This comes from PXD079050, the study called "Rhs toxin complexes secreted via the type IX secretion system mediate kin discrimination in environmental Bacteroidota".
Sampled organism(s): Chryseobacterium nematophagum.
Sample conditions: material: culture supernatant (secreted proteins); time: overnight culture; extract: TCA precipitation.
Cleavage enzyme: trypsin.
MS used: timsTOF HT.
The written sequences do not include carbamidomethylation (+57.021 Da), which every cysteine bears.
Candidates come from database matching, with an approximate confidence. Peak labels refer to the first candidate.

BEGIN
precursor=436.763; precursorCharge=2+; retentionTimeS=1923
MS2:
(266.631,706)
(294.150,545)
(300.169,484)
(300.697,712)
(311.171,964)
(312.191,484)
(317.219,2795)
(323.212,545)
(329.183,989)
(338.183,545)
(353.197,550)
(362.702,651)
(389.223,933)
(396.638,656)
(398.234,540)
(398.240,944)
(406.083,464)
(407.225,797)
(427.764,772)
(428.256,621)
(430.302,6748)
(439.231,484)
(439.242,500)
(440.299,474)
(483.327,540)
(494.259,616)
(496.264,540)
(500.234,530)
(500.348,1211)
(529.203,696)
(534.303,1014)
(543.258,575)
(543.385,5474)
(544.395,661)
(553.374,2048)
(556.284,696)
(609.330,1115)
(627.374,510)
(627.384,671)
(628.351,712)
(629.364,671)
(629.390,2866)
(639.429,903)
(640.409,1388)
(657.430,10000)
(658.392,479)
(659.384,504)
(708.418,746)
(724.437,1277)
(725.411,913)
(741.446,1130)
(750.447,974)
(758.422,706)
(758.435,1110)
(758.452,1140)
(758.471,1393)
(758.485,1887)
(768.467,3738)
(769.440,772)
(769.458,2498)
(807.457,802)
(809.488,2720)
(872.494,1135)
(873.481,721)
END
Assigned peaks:
- 311.171: internal-TNI-H2O
- 317.219: y(3)
- 329.183: internal-TNI
- 398.240: internal-NIIG
- 427.764: parent-H2O^2
- 428.256: parent-NH3^2
- 430.302: y(4)
- 543.385: y(5)
- 640.409: y(6)-NH3
- 657.430: y(6)
- 741.446: y(7)-NH3
- 758.471: y(7)
Suggested sequence: NTNIIGLK
Confidence: almost certain
Competing matches: n/a
Chemical formula: C38H69N11O12 | Bond coverage: 5 of 7 | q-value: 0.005 | Neutral mass: 871.511 Da